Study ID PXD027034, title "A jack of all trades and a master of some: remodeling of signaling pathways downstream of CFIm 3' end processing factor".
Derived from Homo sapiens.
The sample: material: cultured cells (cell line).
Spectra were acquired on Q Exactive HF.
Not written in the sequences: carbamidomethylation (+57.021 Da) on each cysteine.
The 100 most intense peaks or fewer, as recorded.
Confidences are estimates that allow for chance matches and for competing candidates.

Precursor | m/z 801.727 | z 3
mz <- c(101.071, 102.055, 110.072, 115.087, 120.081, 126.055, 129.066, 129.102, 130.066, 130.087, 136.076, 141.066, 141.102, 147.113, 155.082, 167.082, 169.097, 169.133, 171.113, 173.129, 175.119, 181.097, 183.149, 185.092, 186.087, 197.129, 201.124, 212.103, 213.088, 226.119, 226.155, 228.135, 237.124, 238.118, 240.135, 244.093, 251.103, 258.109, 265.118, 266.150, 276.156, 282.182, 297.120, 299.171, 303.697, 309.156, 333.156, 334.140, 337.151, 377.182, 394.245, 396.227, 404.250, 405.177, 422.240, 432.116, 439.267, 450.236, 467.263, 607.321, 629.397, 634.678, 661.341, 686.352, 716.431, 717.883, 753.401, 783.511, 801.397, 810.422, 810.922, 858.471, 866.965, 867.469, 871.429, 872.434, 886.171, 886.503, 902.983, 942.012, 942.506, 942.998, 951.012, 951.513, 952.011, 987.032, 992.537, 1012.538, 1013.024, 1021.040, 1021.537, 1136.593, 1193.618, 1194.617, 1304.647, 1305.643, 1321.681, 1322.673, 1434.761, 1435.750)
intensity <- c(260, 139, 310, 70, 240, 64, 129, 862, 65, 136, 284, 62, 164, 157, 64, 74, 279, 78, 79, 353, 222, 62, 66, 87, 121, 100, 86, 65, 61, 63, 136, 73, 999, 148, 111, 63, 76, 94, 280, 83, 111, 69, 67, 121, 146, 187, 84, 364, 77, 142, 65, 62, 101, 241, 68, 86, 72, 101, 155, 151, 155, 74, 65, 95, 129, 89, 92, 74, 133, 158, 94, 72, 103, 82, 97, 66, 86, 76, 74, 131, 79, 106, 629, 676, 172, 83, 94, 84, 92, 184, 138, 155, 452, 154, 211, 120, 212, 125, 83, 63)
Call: TYS[Phospho]APAINAIQGGSFESPKKEK - firm, 99%
Modifications: phosphorylation on S3
Formula: C103H164N27O37P
Matched intensity: 71%
Bond coverage: 16 of 21
Source protein: Oxysterol-binding protein-related protein 3 (OSBPL3, Q9H4L5)
Location: 249-270
Species: Homo sapiens
Precursor neutral mass: 2402.159 Da
Stretches of unproven order: T1-Y2, P5-A6, G13-S14, F15-E16, P18-K19
Ion assignments: y1 147.113 | y2 276.156 | y3 404.250 | y5 629.397 | y6 716.431 | y8 992.537 | y10 1136.593 | y11 1193.618 | y12 1321.681 | y12²⁺ 661.341 | y13 1434.761 | y13²⁺ 717.883 | y14²⁺ 753.401 | y15²⁺ 810.422 | y16²⁺ 866.965 | y18²⁺ 951.012 | b2 265.118 | b3 432.116 | y1-H2O 129.102 | y1-NH3 130.087 | y2-NH3²⁺ 130.066 | y12-NH3 1304.647 | y18-H2O²⁺ 942.012 | y20-H3PO4²⁺ 1021.040 | b3-H3PO4 334.140 | b4-H3PO4 405.177 | b7-H3PO4 686.352 | b9-H3PO4 871.429 | a2 237.124 | internal AP-CO 141.102 | internal SP-H2O 167.082 | internal AP 169.097 | internal SP 185.092 | internal NA 186.087 | internal PK 226.155 | internal IN 228.135 | internal APA 240.135 | internal PAI 282.182 | internal AIN 299.171 | internal PAIN 396.227 | internal PAINA 467.263 | immonium Q 101.071 | immonium E 102.055 | immonium F 120.081 | immonium Y 136.076 | y15²⁺ M+1 810.922 | y16²⁺ M+1 867.469 | b9-H3PO4 M+1 872.434 | y18-H2O²⁺ M+1 942.506 | y18-H2O²⁺ M+2 942.998 | y18²⁺ M+1 951.513 | y18²⁺ M+2 952.011 | y20-H3PO4²⁺ M+1 1021.537 | y11 M+1 1194.617 | y12-NH3 M+1 1305.643 | y12 M+1 1322.673 | y13 M+1 1435.750